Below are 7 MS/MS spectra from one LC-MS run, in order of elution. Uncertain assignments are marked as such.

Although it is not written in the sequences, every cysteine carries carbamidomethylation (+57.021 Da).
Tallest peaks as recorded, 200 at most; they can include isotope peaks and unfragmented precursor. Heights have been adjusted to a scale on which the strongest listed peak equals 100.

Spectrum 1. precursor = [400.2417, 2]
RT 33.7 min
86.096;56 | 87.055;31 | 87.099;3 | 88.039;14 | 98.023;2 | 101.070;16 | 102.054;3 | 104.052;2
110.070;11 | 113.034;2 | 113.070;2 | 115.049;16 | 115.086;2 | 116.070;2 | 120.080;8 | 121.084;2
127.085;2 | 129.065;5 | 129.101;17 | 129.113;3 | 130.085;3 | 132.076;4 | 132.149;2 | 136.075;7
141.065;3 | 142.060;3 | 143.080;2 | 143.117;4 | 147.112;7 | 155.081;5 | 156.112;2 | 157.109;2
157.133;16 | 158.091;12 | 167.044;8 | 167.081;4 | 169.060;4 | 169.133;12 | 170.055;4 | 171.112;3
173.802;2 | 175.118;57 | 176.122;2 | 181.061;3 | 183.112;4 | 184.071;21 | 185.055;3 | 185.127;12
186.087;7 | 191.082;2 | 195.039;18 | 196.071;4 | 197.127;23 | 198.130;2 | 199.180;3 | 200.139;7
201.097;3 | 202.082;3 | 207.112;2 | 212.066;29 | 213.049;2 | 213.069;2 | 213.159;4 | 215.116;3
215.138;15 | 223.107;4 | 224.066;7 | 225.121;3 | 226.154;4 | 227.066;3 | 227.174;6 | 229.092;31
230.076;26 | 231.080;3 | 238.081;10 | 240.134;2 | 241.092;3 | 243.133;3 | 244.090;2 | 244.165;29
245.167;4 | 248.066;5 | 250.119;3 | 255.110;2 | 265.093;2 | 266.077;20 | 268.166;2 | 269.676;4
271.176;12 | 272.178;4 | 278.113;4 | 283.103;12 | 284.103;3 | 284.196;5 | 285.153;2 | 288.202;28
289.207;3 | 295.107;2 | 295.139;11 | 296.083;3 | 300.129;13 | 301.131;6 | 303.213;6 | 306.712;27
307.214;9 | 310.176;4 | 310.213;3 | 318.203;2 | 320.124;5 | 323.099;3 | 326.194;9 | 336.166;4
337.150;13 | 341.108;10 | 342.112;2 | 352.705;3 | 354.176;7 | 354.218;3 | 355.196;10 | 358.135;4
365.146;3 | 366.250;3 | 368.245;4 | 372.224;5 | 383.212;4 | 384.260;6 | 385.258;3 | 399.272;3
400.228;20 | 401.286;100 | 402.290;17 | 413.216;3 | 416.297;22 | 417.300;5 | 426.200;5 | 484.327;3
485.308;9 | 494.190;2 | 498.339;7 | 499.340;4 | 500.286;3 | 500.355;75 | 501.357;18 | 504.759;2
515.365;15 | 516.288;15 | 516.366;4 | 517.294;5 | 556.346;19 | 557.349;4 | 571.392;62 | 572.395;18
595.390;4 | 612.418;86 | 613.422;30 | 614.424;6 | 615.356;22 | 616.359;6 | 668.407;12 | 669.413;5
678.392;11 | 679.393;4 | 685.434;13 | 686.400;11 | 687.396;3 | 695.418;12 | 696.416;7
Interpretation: NNAVLLR
Conf.: fairly confident, 95%
Matched intensity: 32%; Bond coverage: 5 of 6; Residues whose order the peaks leave open: V4-L5
Fragment annotation: y1 at 175.118, y2 at 288.202, y4 at 500.355, y5 at 571.392, y6 at 685.434, b2 at 229.092, b3 at 300.129, y1-H2O at 157.109, y1-NH3 at 158.091, y2-NH3 at 271.176, y3-NH3 at 384.260, y6-NH3 at 668.407, b2-NH3 at 212.066, b3-NH3 at 283.103, a1 at 87.055, a2 at 201.097, int(AVL) at 284.196, int(NAV) at 285.153, imm. L/I at 86.096, imm. R at 129.113, imm. L/I 13C at 87.099, y1 13C at 176.122, b2-NH3 13C at 213.069, y2-NH3 13C at 272.178, y2 13C at 289.207, b3 13C at 301.131, y4 13C at 501.357, y5 13C at 572.395, y6-NH3 13C at 669.413

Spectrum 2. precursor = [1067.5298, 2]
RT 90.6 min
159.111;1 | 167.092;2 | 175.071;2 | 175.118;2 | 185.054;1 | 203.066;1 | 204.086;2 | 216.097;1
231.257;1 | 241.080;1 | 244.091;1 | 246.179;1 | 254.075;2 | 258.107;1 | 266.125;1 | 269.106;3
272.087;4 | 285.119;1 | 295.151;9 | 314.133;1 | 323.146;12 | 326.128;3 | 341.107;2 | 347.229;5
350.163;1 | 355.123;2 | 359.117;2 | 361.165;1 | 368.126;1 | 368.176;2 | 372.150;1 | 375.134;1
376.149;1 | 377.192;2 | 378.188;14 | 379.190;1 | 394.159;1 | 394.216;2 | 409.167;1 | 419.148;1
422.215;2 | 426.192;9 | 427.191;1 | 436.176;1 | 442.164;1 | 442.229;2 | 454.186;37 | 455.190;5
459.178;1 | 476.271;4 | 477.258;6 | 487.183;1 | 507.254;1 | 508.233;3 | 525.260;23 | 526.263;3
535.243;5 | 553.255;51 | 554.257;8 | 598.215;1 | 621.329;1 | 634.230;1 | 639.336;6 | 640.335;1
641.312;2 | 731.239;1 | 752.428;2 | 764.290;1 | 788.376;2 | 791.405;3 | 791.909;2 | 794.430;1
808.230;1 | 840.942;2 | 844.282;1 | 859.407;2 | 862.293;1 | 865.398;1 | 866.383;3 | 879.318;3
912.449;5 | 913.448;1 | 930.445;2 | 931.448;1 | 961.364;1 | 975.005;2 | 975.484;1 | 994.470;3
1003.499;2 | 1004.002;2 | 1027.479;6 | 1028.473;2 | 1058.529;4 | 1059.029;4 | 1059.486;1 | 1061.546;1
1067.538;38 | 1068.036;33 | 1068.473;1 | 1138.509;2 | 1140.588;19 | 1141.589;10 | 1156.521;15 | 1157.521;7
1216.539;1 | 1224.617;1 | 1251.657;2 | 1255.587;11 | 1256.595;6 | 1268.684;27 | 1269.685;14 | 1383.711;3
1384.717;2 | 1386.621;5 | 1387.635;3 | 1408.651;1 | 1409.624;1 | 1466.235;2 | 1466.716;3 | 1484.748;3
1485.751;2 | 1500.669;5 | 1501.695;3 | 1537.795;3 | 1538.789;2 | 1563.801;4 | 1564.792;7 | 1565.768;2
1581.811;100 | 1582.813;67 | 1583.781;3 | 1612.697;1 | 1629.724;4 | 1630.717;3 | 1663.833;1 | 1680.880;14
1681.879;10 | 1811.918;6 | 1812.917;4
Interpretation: GAGHMVPTDKPLAAFTMFSR
Conf.: confident, 99%
Matched intensity: 74%; Bond coverage: 13 of 19; Residues whose order the peaks leave open: G1-A2, G3-H4, P11-L12, T16-S19
Fragment annotation: y1 at 175.118, y5 at 641.312, y6 at 788.376, y7 at 859.407, y8 at 930.445, y10 at 1140.588, y11 at 1268.684, y12 at 1383.711, y13 at 1484.748, y14 at 1581.811, y14++ at 791.405, y15 at 1680.880, y15++ at 840.942, y16 at 1811.918, y18++ at 1003.499, b4 at 323.146, b5 at 454.186, b6 at 553.255, b9 at 866.383, b10 at 994.470, y8-H2O at 912.449, y11-NH3 at 1251.657, y14-H2O at 1563.801, y14-NH3 at 1564.792, y15-NH3 at 1663.833, b5-H2O at 436.176, b6-H2O at 535.243, a4 at 295.151, a5 at 426.192, a6 at 525.260, precursor-H2O++ at 1058.529, precursor++ at 1067.538, int(AGH) at 266.125, int(HM) at 269.106, int(PTD) at 314.133, int(GHM) at 326.128, int(HMV) at 368.176, int(PTDK) at 442.229, a5 13C at 427.191, b5 13C at 455.190, a6 13C at 526.263, b6 13C at 554.257, y14++ 13C at 791.909, y8-H2O 13C at 913.448, y8 13C at 931.448, y18++ 13C at 1004.002, precursor-H2O++ 13C at 1059.029, precursor++ 13C at 1068.036, y10 13C at 1141.589, y11 13C at 1269.685, y12 13C at 1384.717, y13 13C at 1485.751, y14 13C at 1582.813, y15 13C at 1681.879, y16 13C at 1812.917
Likely co-fragmented peptide: DSSSQENMVEDCLYETVK (2+, m/z 1067.45): b2 at 203.066, y2 at 246.179, y3 at 347.229, y4 at 476.271, b6 at 634.230, y5 at 639.336, b8 at 879.318, y8 at 1027.479, y9 at 1156.521, y10 at 1255.587, y11 at 1386.621, y12 at 1500.669

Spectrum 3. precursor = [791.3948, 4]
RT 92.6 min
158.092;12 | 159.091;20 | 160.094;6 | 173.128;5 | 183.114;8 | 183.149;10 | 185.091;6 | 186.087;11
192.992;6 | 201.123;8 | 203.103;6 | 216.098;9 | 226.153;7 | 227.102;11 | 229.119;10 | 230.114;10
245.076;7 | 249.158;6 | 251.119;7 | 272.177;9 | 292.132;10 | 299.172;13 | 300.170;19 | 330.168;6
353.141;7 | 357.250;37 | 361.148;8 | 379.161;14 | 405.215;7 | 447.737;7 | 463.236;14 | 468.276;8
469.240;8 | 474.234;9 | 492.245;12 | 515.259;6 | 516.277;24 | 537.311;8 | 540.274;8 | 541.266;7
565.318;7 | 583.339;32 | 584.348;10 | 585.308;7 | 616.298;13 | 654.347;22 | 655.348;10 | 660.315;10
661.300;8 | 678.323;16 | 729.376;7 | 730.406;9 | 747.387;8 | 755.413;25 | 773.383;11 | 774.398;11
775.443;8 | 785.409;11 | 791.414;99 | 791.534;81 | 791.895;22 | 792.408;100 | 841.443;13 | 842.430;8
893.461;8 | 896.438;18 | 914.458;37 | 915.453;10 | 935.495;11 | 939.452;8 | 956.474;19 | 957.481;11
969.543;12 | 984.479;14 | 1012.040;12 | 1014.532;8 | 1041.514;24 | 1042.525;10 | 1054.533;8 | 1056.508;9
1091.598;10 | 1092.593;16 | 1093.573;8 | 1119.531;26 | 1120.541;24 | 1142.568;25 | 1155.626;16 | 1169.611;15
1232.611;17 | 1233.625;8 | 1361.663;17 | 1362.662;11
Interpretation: not identified

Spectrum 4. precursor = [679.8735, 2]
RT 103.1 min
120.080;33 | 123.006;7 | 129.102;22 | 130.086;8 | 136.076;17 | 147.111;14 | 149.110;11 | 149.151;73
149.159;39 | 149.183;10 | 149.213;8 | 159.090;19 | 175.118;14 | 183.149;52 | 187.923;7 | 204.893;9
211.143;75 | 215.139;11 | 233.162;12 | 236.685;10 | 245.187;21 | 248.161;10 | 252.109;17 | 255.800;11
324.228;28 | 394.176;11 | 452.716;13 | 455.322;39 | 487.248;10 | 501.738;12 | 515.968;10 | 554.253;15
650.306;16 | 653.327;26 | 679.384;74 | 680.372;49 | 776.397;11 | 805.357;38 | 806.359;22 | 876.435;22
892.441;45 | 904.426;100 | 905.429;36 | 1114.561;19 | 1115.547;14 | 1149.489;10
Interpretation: no peptide assigned

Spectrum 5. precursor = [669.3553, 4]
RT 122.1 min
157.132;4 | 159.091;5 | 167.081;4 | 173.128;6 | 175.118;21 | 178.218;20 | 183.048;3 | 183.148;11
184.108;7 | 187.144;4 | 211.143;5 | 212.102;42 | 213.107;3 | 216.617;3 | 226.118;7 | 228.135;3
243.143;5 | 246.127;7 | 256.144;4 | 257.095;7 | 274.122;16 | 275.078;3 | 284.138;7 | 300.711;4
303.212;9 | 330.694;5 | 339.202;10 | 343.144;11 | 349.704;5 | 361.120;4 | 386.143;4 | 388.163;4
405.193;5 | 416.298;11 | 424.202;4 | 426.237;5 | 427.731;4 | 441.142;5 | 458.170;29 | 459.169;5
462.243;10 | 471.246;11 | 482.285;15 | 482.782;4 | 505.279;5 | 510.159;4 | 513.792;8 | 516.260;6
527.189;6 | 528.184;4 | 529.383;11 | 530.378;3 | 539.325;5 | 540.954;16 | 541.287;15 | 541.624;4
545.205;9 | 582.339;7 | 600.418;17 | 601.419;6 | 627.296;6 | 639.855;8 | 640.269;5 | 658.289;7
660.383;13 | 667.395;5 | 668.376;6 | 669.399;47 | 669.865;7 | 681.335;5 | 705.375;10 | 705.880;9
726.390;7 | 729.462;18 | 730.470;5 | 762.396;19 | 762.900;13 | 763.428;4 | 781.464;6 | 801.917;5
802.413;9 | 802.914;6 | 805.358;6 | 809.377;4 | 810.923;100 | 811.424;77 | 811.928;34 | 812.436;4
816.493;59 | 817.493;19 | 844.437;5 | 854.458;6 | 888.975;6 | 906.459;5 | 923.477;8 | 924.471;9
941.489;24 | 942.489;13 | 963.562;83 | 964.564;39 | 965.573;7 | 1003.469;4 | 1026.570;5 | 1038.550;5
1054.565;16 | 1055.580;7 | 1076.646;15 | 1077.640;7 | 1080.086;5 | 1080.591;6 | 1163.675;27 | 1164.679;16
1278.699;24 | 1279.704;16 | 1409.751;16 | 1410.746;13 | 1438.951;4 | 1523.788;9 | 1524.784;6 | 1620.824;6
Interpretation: unidentified

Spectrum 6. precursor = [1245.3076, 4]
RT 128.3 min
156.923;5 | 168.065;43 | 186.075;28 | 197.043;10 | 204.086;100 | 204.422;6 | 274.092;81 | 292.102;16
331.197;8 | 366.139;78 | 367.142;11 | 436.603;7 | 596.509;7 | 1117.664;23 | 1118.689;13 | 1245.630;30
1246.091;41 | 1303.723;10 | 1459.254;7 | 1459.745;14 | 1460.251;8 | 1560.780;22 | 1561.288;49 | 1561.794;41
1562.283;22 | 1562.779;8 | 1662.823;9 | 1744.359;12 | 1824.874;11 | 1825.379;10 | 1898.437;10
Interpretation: none found

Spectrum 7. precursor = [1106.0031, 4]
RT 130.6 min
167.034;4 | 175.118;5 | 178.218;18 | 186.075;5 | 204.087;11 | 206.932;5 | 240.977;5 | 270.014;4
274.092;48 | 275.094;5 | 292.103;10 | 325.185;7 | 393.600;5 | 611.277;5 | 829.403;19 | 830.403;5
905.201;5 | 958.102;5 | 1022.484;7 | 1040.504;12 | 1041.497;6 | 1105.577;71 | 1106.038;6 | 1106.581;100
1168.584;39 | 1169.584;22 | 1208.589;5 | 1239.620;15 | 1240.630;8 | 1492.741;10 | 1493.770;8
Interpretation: unidentified

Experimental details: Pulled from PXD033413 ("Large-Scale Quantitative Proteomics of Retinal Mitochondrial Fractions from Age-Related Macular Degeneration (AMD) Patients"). Organism: Homo sapiens. Label-free quantitative proteomics of organelle (mitochondria)-enriched fractions of retinal pigment epithelium from human donor eyes, comparing donors without AMD (Minnesota Grading System stage 1) with donors with early AMD (stage 2). The aim is to find dysregulation of the RPE mitochondrial proteome during the transition from healthy aging to early AMD. Recorded for this sample: material: retinal pigment epithelium, organelle-enriched fraction; clinical group: early AMD (Minnesota Grading System stage 2). The protease here was trypsin. MS instrument: Orbitrap Fusion Lumos.